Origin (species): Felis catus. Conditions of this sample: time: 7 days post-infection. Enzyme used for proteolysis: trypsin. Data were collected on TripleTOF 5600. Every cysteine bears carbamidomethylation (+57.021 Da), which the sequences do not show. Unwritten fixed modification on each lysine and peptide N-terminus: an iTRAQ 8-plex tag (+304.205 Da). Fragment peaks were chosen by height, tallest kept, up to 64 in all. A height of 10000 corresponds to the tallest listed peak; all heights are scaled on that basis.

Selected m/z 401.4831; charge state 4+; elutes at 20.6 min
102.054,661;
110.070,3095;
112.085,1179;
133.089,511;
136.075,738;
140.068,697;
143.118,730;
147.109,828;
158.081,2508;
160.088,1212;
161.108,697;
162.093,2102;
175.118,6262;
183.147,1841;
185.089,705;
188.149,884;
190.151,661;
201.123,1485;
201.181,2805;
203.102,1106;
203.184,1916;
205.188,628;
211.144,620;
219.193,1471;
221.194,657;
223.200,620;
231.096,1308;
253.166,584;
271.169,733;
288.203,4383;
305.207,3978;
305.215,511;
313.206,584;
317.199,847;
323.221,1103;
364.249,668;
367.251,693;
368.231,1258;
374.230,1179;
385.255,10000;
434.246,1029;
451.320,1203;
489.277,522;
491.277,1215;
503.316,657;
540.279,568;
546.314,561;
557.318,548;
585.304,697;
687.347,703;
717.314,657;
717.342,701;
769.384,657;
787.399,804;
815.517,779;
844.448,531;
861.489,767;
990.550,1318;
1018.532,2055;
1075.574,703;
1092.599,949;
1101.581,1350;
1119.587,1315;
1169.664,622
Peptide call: EGIREETVPLR (0.99)
Modifications: only the fixed ones
Elemental formula: C62[13C]7H119N20[15N]O22
Precursor error: -0.7 ppm
Intensity explained: 38%
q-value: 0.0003
From protein: Proteasome subunit beta (PSMB1, A0ABI7YW52)
Organism: Felis catus
Precursor neutral mass: 1601.903 Da
Residues the ladder does not order: I3-E6
What each peak is:
- 102.054: imm. E
- 112.085: imm. R-NH3
- 175.118: y1
- 288.203: y2
- 305.215: tag ion
- 368.231: y3-NH3
- 385.255: y3
- 491.277: b2
- 990.550: a6
- 1018.532: b6
- 1101.581: b7-H2O
- 1119.587: b7
- 1169.664: y10